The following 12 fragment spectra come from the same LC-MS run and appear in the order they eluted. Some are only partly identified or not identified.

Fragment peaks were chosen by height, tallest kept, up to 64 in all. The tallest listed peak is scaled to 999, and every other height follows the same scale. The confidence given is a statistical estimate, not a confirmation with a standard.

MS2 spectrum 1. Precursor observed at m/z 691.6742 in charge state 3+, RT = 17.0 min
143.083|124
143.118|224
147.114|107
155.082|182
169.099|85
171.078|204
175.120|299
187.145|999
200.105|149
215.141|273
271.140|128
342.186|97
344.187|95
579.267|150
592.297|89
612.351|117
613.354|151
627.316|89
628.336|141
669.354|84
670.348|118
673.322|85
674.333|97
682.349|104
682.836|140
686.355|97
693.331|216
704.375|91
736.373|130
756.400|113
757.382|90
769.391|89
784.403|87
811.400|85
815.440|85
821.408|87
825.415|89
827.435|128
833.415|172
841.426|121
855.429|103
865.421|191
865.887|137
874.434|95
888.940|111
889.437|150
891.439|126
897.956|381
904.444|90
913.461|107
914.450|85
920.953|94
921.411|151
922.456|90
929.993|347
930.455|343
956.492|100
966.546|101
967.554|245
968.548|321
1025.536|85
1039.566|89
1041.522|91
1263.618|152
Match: TLEEEAK[Methyl]THEAQIQEM[Oxidation]R
Confidence: outside chance
Other candidates: TLEEEAKTHE[Methyl]AQIQEM[Oxidation]R (outside chance)
Fragment matches (best match):
143.083|124 "unknown"
143.118|224 "unknown"
147.114|107 "unknown"
155.082|182 "unknown"
169.099|85 "unknown"
171.078|204 "unknown"
175.120|299 "y1"
187.145|999 "a2"
200.105|149 "unknown"
215.141|273 "b2"
271.140|128 "unknown"
342.186|97 "unknown"
344.187|95 "b3"
579.267|150 "y9 2+"
592.297|89 "unknown"
612.351|117 "unknown"
613.354|151 "unknown"
627.316|89 "b11 2+"
628.336|141 "unknown"
669.354|84 "unknown"
670.348|118 "unknown"
673.322|85 "unknown"
674.333|97 "y5-H2O"
682.349|104 "unknown"
682.836|140 "b12-NH3 2+"
686.355|97 "unknown"
693.331|216 "unknown"
704.375|91 "y12-CH4SO 2+"
736.373|130 "y12 2+"
756.400|113 "y6-CH4SO"
757.382|90 "unknown"
769.391|89 "unknown"
784.403|87 "unknown"
811.400|85 "unknown"
815.440|85 "unknown"
821.408|87 "unknown"
825.415|89 "unknown"
827.435|128 "unknown"
833.415|172 "y14-CH4SO 2+"
841.426|121 "unknown"
855.429|103 "unknown"
865.421|191 "y14 2+"
865.887|137 "unknown"
874.434|95 "unknown"
888.940|111 "unknown"
889.437|150 "unknown"
891.439|126 "y7"
897.956|381 "unknown"
904.444|90 "unknown"
913.461|107 "unknown"
914.450|85 "unknown"
920.953|94 "y15-H2O 2+"
921.411|151 "y15-NH3 2+"
922.456|90 "unknown"
929.993|347 "unknown"
930.455|343 "unknown"
956.492|100 "y8-CH4SO"
966.546|101 "unknown"
967.554|245 "unknown"
968.548|321 "unknown"
1025.536|85 "unknown"
1039.566|89 "unknown"
1041.522|91 "unknown"
1263.618|152 "unknown"

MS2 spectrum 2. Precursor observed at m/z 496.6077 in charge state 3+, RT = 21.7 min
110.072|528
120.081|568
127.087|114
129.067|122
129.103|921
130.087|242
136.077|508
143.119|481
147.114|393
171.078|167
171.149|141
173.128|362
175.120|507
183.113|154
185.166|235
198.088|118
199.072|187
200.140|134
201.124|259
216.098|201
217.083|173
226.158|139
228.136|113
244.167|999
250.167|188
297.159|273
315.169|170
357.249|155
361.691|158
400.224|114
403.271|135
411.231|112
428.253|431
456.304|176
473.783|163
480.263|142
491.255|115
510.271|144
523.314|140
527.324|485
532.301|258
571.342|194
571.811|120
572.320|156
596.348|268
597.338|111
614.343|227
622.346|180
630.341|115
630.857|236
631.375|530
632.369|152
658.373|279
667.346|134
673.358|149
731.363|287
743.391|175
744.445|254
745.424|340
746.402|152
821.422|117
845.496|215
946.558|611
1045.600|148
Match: DGK[Methyl]LVSESSDVLPK
Confidence: favoured
Other candidates: D[Methyl]GKLVSESSDVLPK (outside chance)
Fragment matches (best match):
110.072|528 "unknown"
120.081|568 "unknown"
127.087|114 "unknown"
129.067|122 "unknown"
129.103|921 "y1-H2O"
130.087|242 "y1-NH3"
136.077|508 "unknown"
143.119|481 "unknown"
147.114|393 "y1"
171.078|167 "unknown"
171.149|141 "unknown"
173.128|362 "unknown"
175.120|507 "unknown"
183.113|154 "unknown"
185.166|235 "unknown"
198.088|118 "unknown"
199.072|187 "unknown"
200.140|134 "unknown"
201.124|259 "unknown"
216.098|201 "unknown"
217.083|173 "unknown"
226.158|139 "y2-H2O"
228.136|113 "unknown"
244.167|999 "y2"
250.167|188 "unknown"
297.159|273 "b3-H2O"
315.169|170 "b3"
357.249|155 "y3"
361.691|158 "unknown"
400.224|114 "unknown"
403.271|135 "unknown"
411.231|112 "b4-NH3"
428.253|431 "b4"
456.304|176 "unknown"
473.783|163 "unknown"
480.263|142 "unknown"
491.255|115 "unknown"
510.271|144 "unknown"
523.314|140 "unknown"
527.324|485 "b5"
532.301|258 "unknown"
571.342|194 "y5"
571.811|120 "unknown"
572.320|156 "unknown"
596.348|268 "b6-H2O"
597.338|111 "b6-NH3"
614.343|227 "b6"
622.346|180 "unknown"
630.341|115 "unknown"
630.857|236 "unknown"
631.375|530 "unknown"
632.369|152 "unknown"
658.373|279 "y6"
667.346|134 "unknown"
673.358|149 "unknown"
731.363|287 "unknown"
743.391|175 "b7"
744.445|254 "unknown"
745.424|340 "y7"
746.402|152 "unknown"
821.422|117 "unknown"
845.496|215 "unknown"
946.558|611 "unknown"
1045.600|148 "unknown"

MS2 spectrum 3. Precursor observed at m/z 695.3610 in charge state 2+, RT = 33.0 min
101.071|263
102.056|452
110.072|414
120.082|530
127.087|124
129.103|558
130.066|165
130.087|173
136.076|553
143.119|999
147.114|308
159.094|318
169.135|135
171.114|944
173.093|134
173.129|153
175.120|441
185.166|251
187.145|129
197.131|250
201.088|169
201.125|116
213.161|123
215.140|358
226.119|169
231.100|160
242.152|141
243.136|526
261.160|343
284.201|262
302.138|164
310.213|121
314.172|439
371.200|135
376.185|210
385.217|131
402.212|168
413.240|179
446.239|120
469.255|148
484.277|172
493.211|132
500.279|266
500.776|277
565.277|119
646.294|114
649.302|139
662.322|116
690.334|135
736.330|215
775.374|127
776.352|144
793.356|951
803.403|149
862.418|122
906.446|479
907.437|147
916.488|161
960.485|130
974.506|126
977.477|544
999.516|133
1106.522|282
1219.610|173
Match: AVLEALGSC[Carbamidomethyl]LN[Deamidated]NK
Confidence: probable
Other candidates: AVLEALGSC[Carbamidomethyl]LNN[Deamidated]K (outside chance)
Fragment matches (best match):
101.071|263 "unknown"
102.056|452 "imm E"
110.072|414 "unknown"
120.082|530 "unknown"
127.087|124 "unknown"
129.103|558 "y1-H2O"
130.066|165 "unknown"
130.087|173 "y1-NH3"
136.076|553 "unknown"
143.119|999 "a2"
147.114|308 "y1"
159.094|318 "unknown"
169.135|135 "unknown"
171.114|944 "b2"
173.093|134 "unknown"
173.129|153 "unknown"
175.120|441 "unknown"
185.166|251 "unknown"
187.145|129 "unknown"
197.131|250 "unknown"
201.088|169 "unknown"
201.125|116 "unknown"
213.161|123 "unknown"
215.140|358 "unknown"
226.119|169 "unknown"
231.100|160 "unknown"
242.152|141 "internal-ALG"
243.136|526 "unknown"
261.160|343 "y2"
284.201|262 "b3"
302.138|164 "unknown"
310.213|121 "unknown"
314.172|439 "internal-LEA"
371.200|135 "unknown"
376.185|210 "y3"
385.217|131 "unknown"
402.212|168 "unknown"
413.240|179 "b4"
446.239|120 "unknown"
469.255|148 "unknown"
484.277|172 "b5"
493.211|132 "unknown"
500.279|266 "unknown"
500.776|277 "unknown"
565.277|119 "unknown"
646.294|114 "unknown"
649.302|139 "y5"
662.322|116 "unknown"
690.334|135 "unknown"
736.330|215 "y6"
775.374|127 "unknown"
776.352|144 "unknown"
793.356|951 "y7"
803.403|149 "unknown"
862.418|122 "unknown"
906.446|479 "y8"
907.437|147 "unknown"
916.488|161 "unknown"
960.485|130 "unknown"
974.506|126 "unknown"
977.477|544 "y9"
999.516|133 "unknown"
1106.522|282 "y10"
1219.610|173 "y11"

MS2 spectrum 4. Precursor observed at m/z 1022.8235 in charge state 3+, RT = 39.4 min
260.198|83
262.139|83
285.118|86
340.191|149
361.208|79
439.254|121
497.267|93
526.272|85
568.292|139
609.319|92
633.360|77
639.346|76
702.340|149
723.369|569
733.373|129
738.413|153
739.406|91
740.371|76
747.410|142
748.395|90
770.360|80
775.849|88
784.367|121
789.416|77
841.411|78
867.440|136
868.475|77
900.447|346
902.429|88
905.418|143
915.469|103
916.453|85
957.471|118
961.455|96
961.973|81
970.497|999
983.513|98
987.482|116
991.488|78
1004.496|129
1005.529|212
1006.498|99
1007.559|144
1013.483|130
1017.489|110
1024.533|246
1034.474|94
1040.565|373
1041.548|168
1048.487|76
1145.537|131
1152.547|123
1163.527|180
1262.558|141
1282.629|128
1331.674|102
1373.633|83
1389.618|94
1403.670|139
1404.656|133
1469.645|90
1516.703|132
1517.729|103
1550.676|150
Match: K[Methyl]FPVFNPATEEELC[Carbamidomethyl]QVEEGDKEDVDK
Confidence: outside chance
Other candidates: none
Fragment matches:
260.198|83 "unknown"
262.139|83 "y2"
285.118|86 "unknown"
340.191|149 "unknown"
361.208|79 "y3"
439.254|121 "unknown"
497.267|93 "unknown"
526.272|85 "unknown"
568.292|139 "unknown"
609.319|92 "unknown"
633.360|77 "unknown"
639.346|76 "unknown"
702.340|149 "b12 2+"
723.369|569 "unknown"
733.373|129 "y6"
738.413|153 "unknown"
739.406|91 "unknown"
740.371|76 "unknown"
747.410|142 "b6"
748.395|90 "unknown"
770.360|80 "unknown"
775.849|88 "y13 2+"
784.367|121 "unknown"
789.416|77 "unknown"
841.411|78 "unknown"
867.440|136 "unknown"
868.475|77 "unknown"
900.447|346 "unknown"
902.429|88 "unknown"
905.418|143 "y8"
915.469|103 "unknown"
916.453|85 "unknown"
957.471|118 "unknown"
961.455|96 "unknown"
961.973|81 "unknown"
970.497|999 "unknown"
983.513|98 "unknown"
987.482|116 "unknown"
991.488|78 "unknown"
1004.496|129 "unknown"
1005.529|212 "unknown"
1006.498|99 "unknown"
1007.559|144 "unknown"
1013.483|130 "unknown"
1017.489|110 "unknown"
1024.533|246 "unknown"
1034.474|94 "y9"
1040.565|373 "unknown"
1041.548|168 "unknown"
1048.487|76 "unknown"
1145.537|131 "unknown"
1152.547|123 "unknown"
1163.527|180 "y10"
1262.558|141 "y11"
1282.629|128 "unknown"
1331.674|102 "unknown"
1373.633|83 "y12-NH3"
1389.618|94 "unknown"
1403.670|139 "b12"
1404.656|133 "unknown"
1469.645|90 "unknown"
1516.703|132 "unknown"
1517.729|103 "unknown"
1550.676|150 "y13"

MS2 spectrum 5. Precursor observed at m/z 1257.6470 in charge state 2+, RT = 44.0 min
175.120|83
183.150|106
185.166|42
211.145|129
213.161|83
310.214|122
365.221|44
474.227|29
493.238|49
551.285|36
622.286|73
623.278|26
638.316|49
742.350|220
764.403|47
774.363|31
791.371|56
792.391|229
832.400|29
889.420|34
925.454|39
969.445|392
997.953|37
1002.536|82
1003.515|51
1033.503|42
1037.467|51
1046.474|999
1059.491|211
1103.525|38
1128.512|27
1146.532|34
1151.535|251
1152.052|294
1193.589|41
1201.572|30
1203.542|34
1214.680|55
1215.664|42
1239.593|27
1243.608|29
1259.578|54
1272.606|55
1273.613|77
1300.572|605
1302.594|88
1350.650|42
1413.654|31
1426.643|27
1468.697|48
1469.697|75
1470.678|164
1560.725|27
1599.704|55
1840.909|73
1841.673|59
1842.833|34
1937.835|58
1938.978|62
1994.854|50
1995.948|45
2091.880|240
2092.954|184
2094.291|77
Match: IVPLPGPP[Oxidation]GAEGLPGSP[Oxidation]GFP[Oxidation]GPQGDR
Confidence: outside chance
Other candidates: none
Fragment matches:
175.120|83 "y1"
183.150|106 "internal-PL-CO"
185.166|42 "a2"
211.145|129 "internal-PL"
213.161|83 "b2"
310.214|122 "b3"
365.221|44 "internal-PLPG"
474.227|29 "unknown"
493.238|49 "internal-PGPP[Oxidation]GA"
551.285|36 "unknown"
622.286|73 "unknown"
623.278|26 "unknown"
638.316|49 "unknown"
742.350|220 "y7"
764.403|47 "unknown"
774.363|31 "unknown"
791.371|56 "y16-H2O 2+"
792.391|229 "unknown"
832.400|29 "unknown"
889.420|34 "y8"
925.454|39 "unknown"
969.445|392 "y20 2+"
997.953|37 "y21 2+"
1002.536|82 "unknown"
1003.515|51 "unknown"
1033.503|42 "unknown"
1037.467|51 "y22-H2O 2+"
1046.474|999 "y22 2+"
1059.491|211 "y10"
1103.525|38 "unknown"
1128.512|27 "y11-H2O"
1146.532|34 "y11"
1151.535|251 "unknown"
1152.052|294 "unknown"
1193.589|41 "unknown"
1201.572|30 "unknown"
1203.542|34 "y12"
1214.680|55 "b13"
1215.664|42 "unknown"
1239.593|27 "unknown"
1243.608|29 "unknown"
1259.578|54 "unknown"
1272.606|55 "unknown"
1273.613|77 "unknown"
1300.572|605 "y13"
1302.594|88 "unknown"
1350.650|42 "unknown"
1413.654|31 "y14"
1426.643|27 "unknown"
1468.697|48 "unknown"
1469.697|75 "unknown"
1470.678|164 "y15"
1560.725|27 "unknown"
1599.704|55 "unknown"
1840.909|73 "unknown"
1841.673|59 "unknown"
1842.833|34 "unknown"
1937.835|58 "unknown"
1938.978|62 "unknown"
1994.854|50 "unknown"
1995.948|45 "unknown"
2091.880|240 "unknown"
2092.954|184 "unknown"
2094.291|77 "unknown"

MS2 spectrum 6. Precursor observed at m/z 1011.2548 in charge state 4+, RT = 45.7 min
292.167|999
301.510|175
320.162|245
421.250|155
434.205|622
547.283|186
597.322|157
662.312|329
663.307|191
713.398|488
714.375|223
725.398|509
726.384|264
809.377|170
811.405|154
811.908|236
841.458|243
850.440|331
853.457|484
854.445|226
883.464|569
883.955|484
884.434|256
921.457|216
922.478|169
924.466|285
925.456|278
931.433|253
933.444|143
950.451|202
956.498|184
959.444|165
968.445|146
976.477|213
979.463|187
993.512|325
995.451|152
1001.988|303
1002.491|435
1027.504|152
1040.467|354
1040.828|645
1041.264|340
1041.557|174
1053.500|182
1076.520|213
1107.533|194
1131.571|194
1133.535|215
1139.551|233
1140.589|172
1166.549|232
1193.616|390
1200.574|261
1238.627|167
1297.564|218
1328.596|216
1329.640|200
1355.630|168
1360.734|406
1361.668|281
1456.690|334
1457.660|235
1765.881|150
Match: [Carbamidomethyl]-VYNLDFNPPHVHGIDDVTGEPLVQQEDDKPEAVAAR
Confidence: uncertain
Other candidates: none
Fragment matches:
292.167|999 "a2"
301.510|175 "unknown"
320.162|245 "b2"
421.250|155 "y8 2+"
434.205|622 "b3"
547.283|186 "b4"
597.322|157 "unknown"
662.312|329 "b5"
663.307|191 "unknown"
713.398|488 "y7"
714.375|223 "unknown"
725.398|509 "unknown"
726.384|264 "unknown"
809.377|170 "b6"
811.405|154 "unknown"
811.908|236 "unknown"
841.458|243 "unknown"
850.440|331 "unknown"
853.457|484 "unknown"
854.445|226 "unknown"
883.464|569 "y16 2+"
883.955|484 "unknown"
884.434|256 "unknown"
921.457|216 "unknown"
922.478|169 "unknown"
924.466|285 "unknown"
925.456|278 "unknown"
931.433|253 "unknown"
933.444|143 "unknown"
950.451|202 "unknown"
956.498|184 "y9"
959.444|165 "unknown"
968.445|146 "unknown"
976.477|213 "y18 2+"
979.463|187 "unknown"
993.512|325 "unknown"
995.451|152 "b17 2+"
1001.988|303 "unknown"
1002.491|435 "unknown"
1027.504|152 "unknown"
1040.467|354 "unknown"
1040.828|645 "unknown"
1041.264|340 "unknown"
1041.557|174 "unknown"
1053.500|182 "unknown"
1076.520|213 "y20 2+"
1107.533|194 "unknown"
1131.571|194 "unknown"
1133.535|215 "unknown"
1139.551|233 "unknown"
1140.589|172 "unknown"
1166.549|232 "unknown"
1193.616|390 "unknown"
1200.574|261 "y11"
1238.627|167 "unknown"
1297.564|218 "unknown"
1328.596|216 "unknown"
1329.640|200 "unknown"
1355.630|168 "unknown"
1360.734|406 "unknown"
1361.668|281 "unknown"
1456.690|334 "y13"
1457.660|235 "unknown"
1765.881|150 "y16"

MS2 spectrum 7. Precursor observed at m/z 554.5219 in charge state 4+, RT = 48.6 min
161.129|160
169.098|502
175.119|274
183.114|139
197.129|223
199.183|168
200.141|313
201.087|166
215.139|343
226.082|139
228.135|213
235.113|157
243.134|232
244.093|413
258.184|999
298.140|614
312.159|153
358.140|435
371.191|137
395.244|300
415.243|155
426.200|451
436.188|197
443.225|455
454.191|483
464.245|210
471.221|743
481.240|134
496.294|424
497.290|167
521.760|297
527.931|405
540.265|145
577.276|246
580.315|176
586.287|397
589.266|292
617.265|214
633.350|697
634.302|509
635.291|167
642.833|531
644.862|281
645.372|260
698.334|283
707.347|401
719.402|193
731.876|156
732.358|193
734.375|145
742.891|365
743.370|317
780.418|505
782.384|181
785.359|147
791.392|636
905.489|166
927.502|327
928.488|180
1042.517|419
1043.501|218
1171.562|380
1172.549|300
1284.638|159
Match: no reliable match

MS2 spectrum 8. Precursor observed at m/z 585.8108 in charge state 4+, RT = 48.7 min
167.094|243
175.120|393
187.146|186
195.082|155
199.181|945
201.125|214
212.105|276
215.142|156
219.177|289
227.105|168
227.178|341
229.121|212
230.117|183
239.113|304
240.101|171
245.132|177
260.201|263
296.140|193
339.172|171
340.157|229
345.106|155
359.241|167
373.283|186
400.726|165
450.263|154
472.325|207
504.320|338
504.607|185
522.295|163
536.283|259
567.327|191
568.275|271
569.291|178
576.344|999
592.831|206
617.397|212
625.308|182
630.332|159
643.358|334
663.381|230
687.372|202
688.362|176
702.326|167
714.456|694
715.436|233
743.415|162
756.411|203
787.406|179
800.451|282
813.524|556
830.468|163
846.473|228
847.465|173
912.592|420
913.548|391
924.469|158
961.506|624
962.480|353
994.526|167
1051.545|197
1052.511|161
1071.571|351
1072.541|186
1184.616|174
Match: IITH[Carbamidomethyl]PNFNGNTLDNDIMLIK
Confidence: outside chance
Other candidates: [Carbamidomethyl]-IITHPNFNGNTLDNDIMLIK (outside chance)
Fragment matches (best match):
167.094|243 "unknown"
175.120|393 "unknown"
187.146|186 "y3 2+"
195.082|155 "unknown"
199.181|945 "a2"
201.125|214 "unknown"
212.105|276 "unknown"
215.142|156 "unknown"
219.177|289 "unknown"
227.105|168 "unknown"
227.178|341 "b2"
229.121|212 "unknown"
230.117|183 "unknown"
239.113|304 "unknown"
240.101|171 "unknown"
245.132|177 "unknown"
260.201|263 "y2"
296.140|193 "unknown"
339.172|171 "unknown"
340.157|229 "unknown"
345.106|155 "internal-DND"
359.241|167 "unknown"
373.283|186 "y3"
400.726|165 "unknown"
450.263|154 "unknown"
472.325|207 "unknown"
504.320|338 "y4"
504.607|185 "unknown"
522.295|163 "b4"
536.283|259 "unknown"
567.327|191 "unknown"
568.275|271 "unknown"
569.291|178 "unknown"
576.344|999 "unknown"
592.831|206 "unknown"
617.397|212 "y5"
625.308|182 "b11-NH3 2+"
630.332|159 "unknown"
643.358|334 "unknown"
663.381|230 "unknown"
687.372|202 "unknown"
688.362|176 "unknown"
702.326|167 "unknown"
714.456|694 "unknown"
715.436|233 "unknown"
743.415|162 "unknown"
756.411|203 "unknown"
787.406|179 "unknown"
800.451|282 "unknown"
813.524|556 "unknown"
830.468|163 "unknown"
846.473|228 "y7"
847.465|173 "unknown"
912.592|420 "unknown"
913.548|391 "unknown"
924.469|158 "unknown"
961.506|624 "y8"
962.480|353 "unknown"
994.526|167 "b8"
1051.545|197 "b9"
1052.511|161 "unknown"
1071.571|351 "unknown"
1072.541|186 "unknown"
1184.616|174 "unknown"

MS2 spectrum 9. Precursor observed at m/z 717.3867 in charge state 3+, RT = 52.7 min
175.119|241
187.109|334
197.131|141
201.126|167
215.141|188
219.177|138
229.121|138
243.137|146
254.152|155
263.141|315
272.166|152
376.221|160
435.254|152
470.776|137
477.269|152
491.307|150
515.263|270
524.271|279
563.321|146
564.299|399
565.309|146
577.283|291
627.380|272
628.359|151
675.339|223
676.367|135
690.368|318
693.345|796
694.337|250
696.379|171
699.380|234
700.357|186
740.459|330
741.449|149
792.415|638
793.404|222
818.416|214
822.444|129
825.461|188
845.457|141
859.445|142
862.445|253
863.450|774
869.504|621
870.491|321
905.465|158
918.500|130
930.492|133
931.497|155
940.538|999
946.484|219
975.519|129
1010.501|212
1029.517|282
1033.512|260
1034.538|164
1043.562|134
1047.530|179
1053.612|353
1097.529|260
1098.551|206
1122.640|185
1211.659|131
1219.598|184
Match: K[Methyl]ELLELEALSM[Oxidation]AVESTGTAK
Confidence: uncertain
Other candidates: KE[Methyl]LLELEALSM[Oxidation]AVESTGTAK (outside chance); KELLE[Methyl]LEALSM[Oxidation]AVESTGTAK (outside chance)
Fragment matches (best match):
175.119|241 "unknown"
187.109|334 "unknown"
197.131|141 "unknown"
201.126|167 "y2-NH3"
215.141|188 "internal-EL-CO"
219.177|138 "unknown"
229.121|138 "internal-VE"
243.137|146 "internal-EL"
254.152|155 "b2-H2O"
263.141|315 "unknown"
272.166|152 "b2"
376.221|160 "y4"
435.254|152 "b7 2+"
470.776|137 "b8 2+"
477.269|152 "y5"
491.307|150 "unknown"
515.263|270 "unknown"
524.271|279 "unknown"
563.321|146 "unknown"
564.299|399 "y6"
565.309|146 "unknown"
577.283|291 "unknown"
627.380|272 "b5"
628.359|151 "unknown"
675.339|223 "y7-H2O"
676.367|135 "unknown"
690.368|318 "unknown"
693.345|796 "y7"
694.337|250 "unknown"
696.379|171 "unknown"
699.380|234 "unknown"
700.357|186 "unknown"
740.459|330 "b6"
741.449|149 "unknown"
792.415|638 "y8"
793.404|222 "unknown"
818.416|214 "unknown"
822.444|129 "unknown"
825.461|188 "unknown"
845.457|141 "unknown"
859.445|142 "unknown"
862.445|253 "unknown"
863.450|774 "y9"
869.504|621 "b7"
870.491|321 "unknown"
905.465|158 "unknown"
918.500|130 "unknown"
930.492|133 "unknown"
931.497|155 "unknown"
940.538|999 "b8"
946.484|219 "y10-CH4SO"
975.519|129 "unknown"
1010.501|212 "y10"
1029.517|282 "unknown"
1033.512|260 "unknown"
1034.538|164 "unknown"
1043.562|134 "unknown"
1047.530|179 "unknown"
1053.612|353 "b9"
1097.529|260 "y11"
1098.551|206 "unknown"
1122.640|185 "b10-H2O"
1211.659|131 "unknown"
1219.598|184 "unknown"

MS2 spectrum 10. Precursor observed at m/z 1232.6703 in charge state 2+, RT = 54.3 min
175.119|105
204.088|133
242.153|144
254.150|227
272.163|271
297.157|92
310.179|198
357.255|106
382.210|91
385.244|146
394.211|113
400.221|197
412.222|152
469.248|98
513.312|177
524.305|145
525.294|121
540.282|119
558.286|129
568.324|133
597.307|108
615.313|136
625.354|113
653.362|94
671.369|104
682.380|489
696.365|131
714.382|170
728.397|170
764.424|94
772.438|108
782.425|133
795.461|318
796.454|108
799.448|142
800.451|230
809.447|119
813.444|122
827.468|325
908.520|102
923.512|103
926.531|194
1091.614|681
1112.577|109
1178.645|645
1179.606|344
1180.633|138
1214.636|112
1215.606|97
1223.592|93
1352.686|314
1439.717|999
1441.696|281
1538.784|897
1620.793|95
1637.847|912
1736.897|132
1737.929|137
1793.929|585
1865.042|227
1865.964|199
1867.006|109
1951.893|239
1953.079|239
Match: no reliable match

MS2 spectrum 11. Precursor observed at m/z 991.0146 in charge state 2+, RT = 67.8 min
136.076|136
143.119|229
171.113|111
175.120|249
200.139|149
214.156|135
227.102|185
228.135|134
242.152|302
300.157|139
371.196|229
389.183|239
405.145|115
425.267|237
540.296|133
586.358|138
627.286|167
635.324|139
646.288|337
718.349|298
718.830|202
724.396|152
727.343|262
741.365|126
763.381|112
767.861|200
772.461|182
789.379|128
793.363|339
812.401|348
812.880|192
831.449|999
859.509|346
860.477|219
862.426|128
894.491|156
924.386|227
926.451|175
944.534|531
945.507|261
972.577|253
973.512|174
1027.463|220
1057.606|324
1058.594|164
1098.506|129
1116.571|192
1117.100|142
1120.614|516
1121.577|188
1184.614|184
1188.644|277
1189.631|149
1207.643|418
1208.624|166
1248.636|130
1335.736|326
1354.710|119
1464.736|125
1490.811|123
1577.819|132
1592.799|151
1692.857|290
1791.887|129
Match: [Carbamidomethyl]-LAM[Oxidation]QEFMILPVGAANFR
Confidence: probable
Other candidates: none
Fragment matches:
136.076|136 "unknown"
143.119|229 "a1"
171.113|111 "b1"
175.120|249 "y1"
200.139|149 "unknown"
214.156|135 "a2"
227.102|185 "unknown"
228.135|134 "internal-VGA"
242.152|302 "b2"
300.157|139 "unknown"
371.196|229 "unknown"
389.183|239 "b3"
405.145|115 "internal-M[Oxidation]QE"
425.267|237 "unknown"
540.296|133 "unknown"
586.358|138 "unknown"
627.286|167 "unknown"
635.324|139 "y6"
646.288|337 "b5"
718.349|298 "unknown"
718.830|202 "unknown"
724.396|152 "unknown"
727.343|262 "unknown"
741.365|126 "unknown"
763.381|112 "unknown"
767.861|200 "unknown"
772.461|182 "unknown"
789.379|128 "unknown"
793.363|339 "b6"
812.401|348 "unknown"
812.880|192 "unknown"
831.449|999 "y8"
859.509|346 "unknown"
860.477|219 "unknown"
862.426|128 "unknown"
894.491|156 "unknown"
924.386|227 "b7"
926.451|175 "unknown"
944.534|531 "y9"
945.507|261 "unknown"
972.577|253 "unknown"
973.512|174 "unknown"
1027.463|220 "unknown"
1057.606|324 "y10"
1058.594|164 "unknown"
1098.506|129 "unknown"
1116.571|192 "unknown"
1117.100|142 "unknown"
1120.614|516 "unknown"
1121.577|188 "unknown"
1184.614|184 "unknown"
1188.644|277 "y11"
1189.631|149 "unknown"
1207.643|418 "unknown"
1208.624|166 "unknown"
1248.636|130 "unknown"
1335.736|326 "y12"
1354.710|119 "unknown"
1464.736|125 "unknown"
1490.811|123 "unknown"
1577.819|132 "unknown"
1592.799|151 "y14"
1692.857|290 "unknown"
1791.887|129 "unknown"

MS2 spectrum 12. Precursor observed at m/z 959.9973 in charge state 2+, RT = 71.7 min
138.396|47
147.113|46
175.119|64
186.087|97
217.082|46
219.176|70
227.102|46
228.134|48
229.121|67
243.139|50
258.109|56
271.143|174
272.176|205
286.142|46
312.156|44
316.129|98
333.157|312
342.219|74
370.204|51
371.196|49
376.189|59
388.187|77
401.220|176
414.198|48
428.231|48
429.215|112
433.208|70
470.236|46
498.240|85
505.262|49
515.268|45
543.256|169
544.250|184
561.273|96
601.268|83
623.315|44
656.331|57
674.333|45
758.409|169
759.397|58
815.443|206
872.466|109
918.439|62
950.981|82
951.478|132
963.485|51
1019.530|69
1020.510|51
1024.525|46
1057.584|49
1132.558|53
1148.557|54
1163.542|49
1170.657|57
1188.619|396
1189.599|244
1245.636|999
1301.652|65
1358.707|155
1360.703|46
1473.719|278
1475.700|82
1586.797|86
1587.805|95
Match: QGFIDLPE[Carbamidomethyl]FPFGLEPR
Confidence: outside chance
Other candidates: QGFIDLPEFPFGLE[Carbamidomethyl]PR (outside chance)
Fragment matches (best match):
138.396|47 "unknown"
147.113|46 "unknown"
175.119|64 "y1"
186.087|97 "b2"
217.082|46 "unknown"
219.176|70 "unknown"
227.102|46 "internal-EP"
228.134|48 "unknown"
229.121|67 "unknown"
243.139|50 "unknown"
258.109|56 "unknown"
271.143|174 "unknown"
272.176|205 "y2"
286.142|46 "unknown"
312.156|44 "unknown"
316.129|98 "b3-NH3"
333.157|312 "b3"
342.219|74 "unknown"
370.204|51 "unknown"
371.196|49 "unknown"
376.189|59 "internal-FID"
388.187|77 "unknown"
401.220|176 "y3"
414.198|48 "unknown"
428.231|48 "b4-H2O"
429.215|112 "b4-NH3"
433.208|70 "internal-GFID"
470.236|46 "unknown"
498.240|85 "unknown"
505.262|49 "unknown"
515.268|45 "unknown"
543.256|169 "b5-H2O"
544.250|184 "b5-NH3"
561.273|96 "b5"
601.268|83 "unknown"
623.315|44 "y10 2+"
656.331|57 "b6-H2O"
674.333|45 "unknown"
758.409|169 "unknown"
759.397|58 "unknown"
815.443|206 "y7"
872.466|109 "unknown"
918.439|62 "unknown"
950.981|82 "parent-H2O 2+"
951.478|132 "parent-NH3 2+"
963.485|51 "unknown"
1019.530|69 "unknown"
1020.510|51 "unknown"
1024.525|46 "unknown"
1057.584|49 "unknown"
1132.558|53 "unknown"
1148.557|54 "y9"
1163.542|49 "unknown"
1170.657|57 "unknown"
1188.619|396 "unknown"
1189.599|244 "unknown"
1245.636|999 "y10"
1301.652|65 "unknown"
1358.707|155 "y11"
1360.703|46 "unknown"
1473.719|278 "y12"
1475.700|82 "unknown"
1586.797|86 "y13"
1587.805|95 "y13 isotope"

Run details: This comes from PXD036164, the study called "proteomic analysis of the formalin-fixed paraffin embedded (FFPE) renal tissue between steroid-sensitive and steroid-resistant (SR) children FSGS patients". The analysed material came from Homo sapiens. Experimental condition: material: kidney biopsy, formalin-fixed paraffin-embedded; clinical group: focal segmental glomerulosclerosis (children). Digestion was done with trypsin. Mass spectrometer Q Exactive HF, fragmentation HCD.